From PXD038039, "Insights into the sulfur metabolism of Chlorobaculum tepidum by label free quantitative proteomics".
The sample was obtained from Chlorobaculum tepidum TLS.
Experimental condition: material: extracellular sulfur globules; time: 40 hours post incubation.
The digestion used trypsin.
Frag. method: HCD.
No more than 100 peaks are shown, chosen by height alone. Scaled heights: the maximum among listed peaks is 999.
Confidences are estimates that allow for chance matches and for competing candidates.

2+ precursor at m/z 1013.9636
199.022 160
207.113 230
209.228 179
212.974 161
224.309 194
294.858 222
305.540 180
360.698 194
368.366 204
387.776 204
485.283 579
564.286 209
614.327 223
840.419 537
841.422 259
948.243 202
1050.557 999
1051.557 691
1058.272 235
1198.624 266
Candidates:
* SFGEM(ox)FDFPLPEEPNVR - 0.90
Mods: oxidation on M5; Chemical formula: C92H131N21O29S; Calculated monoisotopic mass: 2025.9142 Da; Error: -0.8 ppm; Intensity explained: 57%; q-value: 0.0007; Source protein: Serine protease (CT1447, Q8KCH4); Protein positions: 104-120; Observed mass: 2025.913 Da; Residues whose order the peaks leave open: S1-F8, P9-L10, P11-E12, P14-R17
Ions assigned:
y9: 1050.557
y9 13C: 1051.557
y4: 485.283
y7: 840.419
y7 13C: 841.422
a2: 207.113
y5: 614.327